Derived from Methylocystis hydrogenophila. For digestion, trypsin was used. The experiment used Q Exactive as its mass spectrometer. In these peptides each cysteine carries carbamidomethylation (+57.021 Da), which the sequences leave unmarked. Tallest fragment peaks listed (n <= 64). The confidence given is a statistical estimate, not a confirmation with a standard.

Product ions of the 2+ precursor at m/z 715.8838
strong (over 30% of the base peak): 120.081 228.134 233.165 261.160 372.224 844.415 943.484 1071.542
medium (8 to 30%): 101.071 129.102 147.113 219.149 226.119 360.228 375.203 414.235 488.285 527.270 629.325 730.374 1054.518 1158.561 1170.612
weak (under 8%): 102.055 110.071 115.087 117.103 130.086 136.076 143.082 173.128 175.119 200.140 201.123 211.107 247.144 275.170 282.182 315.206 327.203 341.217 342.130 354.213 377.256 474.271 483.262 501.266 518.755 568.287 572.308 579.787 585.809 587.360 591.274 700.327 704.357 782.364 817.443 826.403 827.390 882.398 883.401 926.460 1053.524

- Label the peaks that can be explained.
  [(147.113, "y1"), (275.170, "y2"), (372.224, "y3"), (501.266, "y4"), (572.308, "y5"), (629.325, "y6"), (730.374, "y7"), (844.415, "y8"), (943.484, "y9"), (1071.542, "y10"), (1170.612, "y11"), (585.809, "y11 2+"), (261.160, "b2"), (360.228, "b3"), (488.285, "b4"), (587.360, "b5"), (129.102, "y1-H2O"), (130.086, "y1-NH3"), (354.213, "y3-H2O"), (826.403, "y8-H2O"), (827.390, "y8-NH3"), (926.460, "y9-NH3"), (1053.524, "y10-H2O"), (1054.518, "y10-NH3"), (527.270, "y10-H2O 2+"), (233.165, "a2"), (200.140, "int VQ-CO"), (219.149, "int FV-CO"), (226.119, "int PQ"), (228.134, "int VQ"), (247.144, "int FV"), (327.203, "int VQV"), (375.203, "int FVQ"), (474.271, "int FVQV"), (101.071, "immonium Q"), (102.055, "immonium E"), (120.081, "immonium F")]

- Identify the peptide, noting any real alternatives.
  LFVQVNTGAEPQK [high]

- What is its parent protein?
  Pyridoxal phosphate homeostasis protein (F7D13_04470, A0ABX6EHB7, Methylocystis rosea), residues 123 to 135 (shared; other genes: 1).

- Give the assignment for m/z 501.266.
  Ion y4 is the peak at m/z 501.266: the last 4 residues (EPQK), charge 1+.

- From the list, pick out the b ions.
  b2, b3, b4 and b5.